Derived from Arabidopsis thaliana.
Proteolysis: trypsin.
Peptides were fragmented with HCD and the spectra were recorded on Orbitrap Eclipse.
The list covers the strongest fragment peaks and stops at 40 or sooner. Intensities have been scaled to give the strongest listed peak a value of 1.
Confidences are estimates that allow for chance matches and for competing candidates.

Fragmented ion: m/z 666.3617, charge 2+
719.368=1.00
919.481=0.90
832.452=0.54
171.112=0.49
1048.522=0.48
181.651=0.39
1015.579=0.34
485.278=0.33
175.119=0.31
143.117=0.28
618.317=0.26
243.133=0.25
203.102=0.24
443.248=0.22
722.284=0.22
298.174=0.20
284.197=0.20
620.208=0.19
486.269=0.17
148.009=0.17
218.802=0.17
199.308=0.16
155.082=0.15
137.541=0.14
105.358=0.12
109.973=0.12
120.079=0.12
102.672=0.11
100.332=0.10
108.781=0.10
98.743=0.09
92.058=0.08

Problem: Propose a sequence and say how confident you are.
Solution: GLLESITSENLR
How sure: very strong, 99%
Alternatives: none

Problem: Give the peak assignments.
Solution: 143.117 a2, 171.112 b2, 175.119 y1, 243.133 int(LE), 284.197 b3, 443.248 int(LLES), 618.317 y5, 719.368 y6, 832.452 y7, 919.481 y8, 1048.522 y9

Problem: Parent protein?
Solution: Tyrosine--tRNA ligase, chloroplastic/mitochondrial (EMB2768, Q9M876), residues 93 to 104 (shared; other genes: 2).